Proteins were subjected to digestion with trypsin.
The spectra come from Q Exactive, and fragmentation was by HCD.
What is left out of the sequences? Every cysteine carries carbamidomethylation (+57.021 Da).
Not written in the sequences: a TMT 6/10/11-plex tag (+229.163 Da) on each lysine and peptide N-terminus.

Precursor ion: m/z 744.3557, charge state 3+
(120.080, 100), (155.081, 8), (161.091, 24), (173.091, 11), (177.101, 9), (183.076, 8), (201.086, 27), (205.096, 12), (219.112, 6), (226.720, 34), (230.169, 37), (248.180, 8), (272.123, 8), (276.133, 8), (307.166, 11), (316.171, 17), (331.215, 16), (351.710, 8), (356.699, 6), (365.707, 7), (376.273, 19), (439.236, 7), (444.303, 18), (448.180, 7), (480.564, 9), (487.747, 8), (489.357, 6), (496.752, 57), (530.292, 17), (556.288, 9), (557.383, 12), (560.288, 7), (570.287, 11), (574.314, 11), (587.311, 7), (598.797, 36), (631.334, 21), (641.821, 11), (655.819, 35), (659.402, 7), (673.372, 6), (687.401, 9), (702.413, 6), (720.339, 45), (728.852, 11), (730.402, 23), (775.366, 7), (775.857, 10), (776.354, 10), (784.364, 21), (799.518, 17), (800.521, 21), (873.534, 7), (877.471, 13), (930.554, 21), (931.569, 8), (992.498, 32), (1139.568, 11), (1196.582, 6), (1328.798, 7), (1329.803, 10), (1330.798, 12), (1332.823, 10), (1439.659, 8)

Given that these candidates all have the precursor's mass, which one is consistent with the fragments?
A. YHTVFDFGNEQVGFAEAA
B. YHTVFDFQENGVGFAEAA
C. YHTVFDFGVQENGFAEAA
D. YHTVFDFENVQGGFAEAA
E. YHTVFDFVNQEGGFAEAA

A, namely YHTVFDFGNEQVGFAEAA.

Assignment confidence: high, 99%
Ion assignments: 120.080: Imm-F, 161.091: y2, 173.091: internal-AE-CO, 177.101: internal-FG-CO, 183.076: internal-AE-H2O, 201.086: internal-AE, 205.096: internal-FG, 219.112: internal-FA, 230.169: intact tag, 272.123: y3-H2O, 276.133: internal-GFA, 307.166: b3-H2O++, 316.171: b3++, 356.699: b4-H2O++, 365.707: b4++, 439.236: b5++, 448.180: internal-FGNE, 487.747: b6-H2O++, 496.752: b6++, 530.292: b2, 570.287: b7++, 598.797: b8++, 631.334: b3, 655.819: b9++, 702.413: a4, 720.339: b10++, 730.402: b4, 775.366: y8-NH3, 775.857: b11-NH3++, 776.354: b11-NH3++ isotope, 784.364: b11++, 877.471: b5, 992.498: b6, 1139.568: b7, 1196.582: b8, 1439.659: b10